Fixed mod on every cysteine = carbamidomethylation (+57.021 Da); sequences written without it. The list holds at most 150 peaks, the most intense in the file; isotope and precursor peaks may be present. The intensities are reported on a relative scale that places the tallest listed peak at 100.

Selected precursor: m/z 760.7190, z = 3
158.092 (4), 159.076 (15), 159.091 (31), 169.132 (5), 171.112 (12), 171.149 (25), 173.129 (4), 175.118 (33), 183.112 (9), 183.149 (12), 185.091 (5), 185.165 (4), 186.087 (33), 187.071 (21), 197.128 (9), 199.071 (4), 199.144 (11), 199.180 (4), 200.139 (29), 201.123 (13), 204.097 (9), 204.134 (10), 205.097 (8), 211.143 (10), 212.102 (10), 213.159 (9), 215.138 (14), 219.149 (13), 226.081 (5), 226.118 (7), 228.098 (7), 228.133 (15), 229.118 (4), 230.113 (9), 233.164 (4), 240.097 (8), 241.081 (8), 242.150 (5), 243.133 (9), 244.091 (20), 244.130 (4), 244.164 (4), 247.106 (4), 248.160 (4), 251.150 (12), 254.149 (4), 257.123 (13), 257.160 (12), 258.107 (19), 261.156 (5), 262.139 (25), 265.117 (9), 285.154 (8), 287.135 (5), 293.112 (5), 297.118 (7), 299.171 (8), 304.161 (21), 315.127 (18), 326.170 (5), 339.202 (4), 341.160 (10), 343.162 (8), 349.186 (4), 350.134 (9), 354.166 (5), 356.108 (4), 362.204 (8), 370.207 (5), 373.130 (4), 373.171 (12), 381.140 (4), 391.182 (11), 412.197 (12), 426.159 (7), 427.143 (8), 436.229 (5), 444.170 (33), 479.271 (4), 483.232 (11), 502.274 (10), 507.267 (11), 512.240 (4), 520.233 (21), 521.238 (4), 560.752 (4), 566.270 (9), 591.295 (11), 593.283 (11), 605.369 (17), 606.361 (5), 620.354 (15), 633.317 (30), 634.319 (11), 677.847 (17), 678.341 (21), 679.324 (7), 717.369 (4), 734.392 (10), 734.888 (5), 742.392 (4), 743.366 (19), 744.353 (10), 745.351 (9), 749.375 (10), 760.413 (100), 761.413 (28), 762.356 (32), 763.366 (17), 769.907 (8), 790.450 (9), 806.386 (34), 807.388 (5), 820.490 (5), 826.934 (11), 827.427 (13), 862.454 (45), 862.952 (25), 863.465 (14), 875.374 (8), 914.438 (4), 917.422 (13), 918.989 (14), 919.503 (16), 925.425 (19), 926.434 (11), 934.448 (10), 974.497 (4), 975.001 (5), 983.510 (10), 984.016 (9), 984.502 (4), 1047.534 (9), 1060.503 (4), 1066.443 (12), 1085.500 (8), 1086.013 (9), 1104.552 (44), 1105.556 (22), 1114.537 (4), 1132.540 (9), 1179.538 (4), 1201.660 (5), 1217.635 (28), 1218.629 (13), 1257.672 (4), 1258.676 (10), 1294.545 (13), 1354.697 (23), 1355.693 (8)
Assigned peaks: 262.139 y2, 391.182 y3, 591.295 y5, 678.341 y6, 749.375 y7, 806.386 y8, 934.448 y9, 1047.534 y10, 1104.552 y11, 1217.635 y12, 1354.697 y13, 677.847 y13^2+, 734.392 y14^2+, 769.907 y15^2+, 826.934 y16^2+, 862.454 y17^2+, 918.989 y18^2+, 983.510 y19^2+, 187.071 b2, 315.127 b3, 444.170 b4, 244.130 y2-H2O, 373.171 y3-H2O, 917.422 y9-NH3, 974.497 y19-H2O^2+, 297.118 b3-H2O, 426.159 b4-H2O, 427.143 b4-NH3, 159.076 a2, 287.135 a3, 257.123 internal-ANA, 299.171 internal-IAN, 370.207 internal-IANA, 436.229 internal-NALH, 734.888 y14^2+ isotope, 807.388 y8 isotope, 862.952 y17^2+ isotope, 975.001 y19-H2O^2+ isotope, 984.016 y19^2+ isotope, 1105.556 y11 isotope, 1218.629 y12 isotope, 1355.693 y13 isotope
Putative IDs:
- ADQEIANALHLGLQGASSIEDK	high
PTMs: none
Elemental formula: C96H158N28O36
Monoisotopic mass: 2279.1394 Da
Mass error: -1.8 ppm
Share of listed intensity explained: 34%
Bonds covered: 18 of 21
Protein's organism: Phaeodactylum tricornutum
Neutral mass: 2279.135 Da

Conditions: The sample originates from Phaeodactylum tricornutum. Sample conditions: material: cells. The digestion used trypsin. Recorded on Q Exactive Plus.